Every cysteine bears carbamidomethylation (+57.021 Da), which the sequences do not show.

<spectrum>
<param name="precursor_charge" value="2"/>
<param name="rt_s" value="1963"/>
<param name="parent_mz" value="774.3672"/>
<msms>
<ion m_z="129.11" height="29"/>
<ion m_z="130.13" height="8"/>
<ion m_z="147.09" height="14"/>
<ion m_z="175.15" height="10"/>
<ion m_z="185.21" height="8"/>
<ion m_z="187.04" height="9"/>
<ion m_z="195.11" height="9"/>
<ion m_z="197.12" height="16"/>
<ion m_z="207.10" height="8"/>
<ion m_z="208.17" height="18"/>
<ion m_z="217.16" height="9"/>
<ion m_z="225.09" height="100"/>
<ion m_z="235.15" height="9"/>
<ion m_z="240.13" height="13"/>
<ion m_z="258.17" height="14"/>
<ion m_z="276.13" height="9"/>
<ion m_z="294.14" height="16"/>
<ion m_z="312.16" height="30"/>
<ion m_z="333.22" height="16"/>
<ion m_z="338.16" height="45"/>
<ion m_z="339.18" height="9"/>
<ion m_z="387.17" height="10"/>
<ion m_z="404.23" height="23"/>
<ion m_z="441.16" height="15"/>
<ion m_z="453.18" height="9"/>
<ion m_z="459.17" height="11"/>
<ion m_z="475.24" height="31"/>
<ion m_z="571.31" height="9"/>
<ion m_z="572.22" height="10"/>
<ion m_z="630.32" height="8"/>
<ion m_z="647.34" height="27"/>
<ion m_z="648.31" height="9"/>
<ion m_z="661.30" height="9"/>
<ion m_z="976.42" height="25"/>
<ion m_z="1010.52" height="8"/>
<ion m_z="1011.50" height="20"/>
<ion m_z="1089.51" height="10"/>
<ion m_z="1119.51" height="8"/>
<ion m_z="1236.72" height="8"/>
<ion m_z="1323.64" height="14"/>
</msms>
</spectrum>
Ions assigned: 147.09 (y1) | 276.13 (y2) | 333.22 (y3) | 404.23 (y4) | 475.24 (y5) | 661.30 (y7) | 976.42 (y10) | 1089.51 (y11) | 1236.72 (y12) | 1323.64 (y13) | 225.09 (b2) | 312.16 (b3) | 459.17 (b4) | 572.22 (b5) | 129.11 (y1-H2O) | 258.17 (y2-H2O) | 387.17 (y4-NH3) | 207.10 (b2-H2O) | 294.14 (b3-H2O) | 441.16 (b4-H2O) | 197.12 (a2)
Best candidate: SHSFIGEESVAAGEK, 0.99
PTMs: none
Chemical formula: C66H102N18O25
Cleavages seen: 10 of 14
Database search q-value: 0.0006
Precursor neutral mass: 1546.720 Da
Peptide ends: one end was not made by the enzyme
Residues the ladder does not order: S1-H2, G6-E8, S9-V10

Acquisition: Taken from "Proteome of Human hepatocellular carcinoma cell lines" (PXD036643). In terms of species, the sample is from Homo sapiens. Digestion: trypsin. Instrument and fragmentation method: Q Exactive HF, HCD. Fragment tolerance: 0.5 m/z.